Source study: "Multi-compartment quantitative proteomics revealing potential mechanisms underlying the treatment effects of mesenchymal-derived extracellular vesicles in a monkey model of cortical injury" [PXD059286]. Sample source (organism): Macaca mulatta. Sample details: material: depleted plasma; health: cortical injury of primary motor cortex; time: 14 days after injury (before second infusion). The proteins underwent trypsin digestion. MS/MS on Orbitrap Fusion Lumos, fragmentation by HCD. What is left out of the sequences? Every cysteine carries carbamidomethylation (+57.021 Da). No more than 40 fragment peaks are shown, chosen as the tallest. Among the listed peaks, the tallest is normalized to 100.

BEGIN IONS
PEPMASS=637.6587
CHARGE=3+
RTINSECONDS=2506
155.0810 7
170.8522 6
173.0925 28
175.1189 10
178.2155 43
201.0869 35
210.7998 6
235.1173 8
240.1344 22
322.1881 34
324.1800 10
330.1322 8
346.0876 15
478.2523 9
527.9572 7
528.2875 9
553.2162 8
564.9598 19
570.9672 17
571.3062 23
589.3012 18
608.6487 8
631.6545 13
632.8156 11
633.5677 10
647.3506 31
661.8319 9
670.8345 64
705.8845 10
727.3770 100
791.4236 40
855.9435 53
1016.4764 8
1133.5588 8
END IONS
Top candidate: AEEKLYSRTGEPVEFR (99%)
Mods: none; Elemental formula: C84H131N23O28; Backbone bonds with an ion: 8 of 15; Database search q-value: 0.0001; From protein: Complement factor H (EGK_01830, G7MF07); Location: 1127-1142; Taxon: Macaca mulatta; Observed mass: 1909.954 Da; Residues the ladder does not order: A1-E2, S7-E11, P12-E14
Labelled peaks: a2 (173.0925); y1 (175.1189); b2 (201.0869); y2 (322.1881); y5^2 (324.1800); b3 (330.1322); y14^3 (570.9672); b5 (571.3062); y10^2 (589.3012); p-H2O^3 (631.6545); b11^2 (632.8156); y5 (647.3506); y11-H2O^2 (661.8319); y11^2 (670.8345); y12^2 (727.3770); y13^2 (791.4236); y14^2 (855.9435)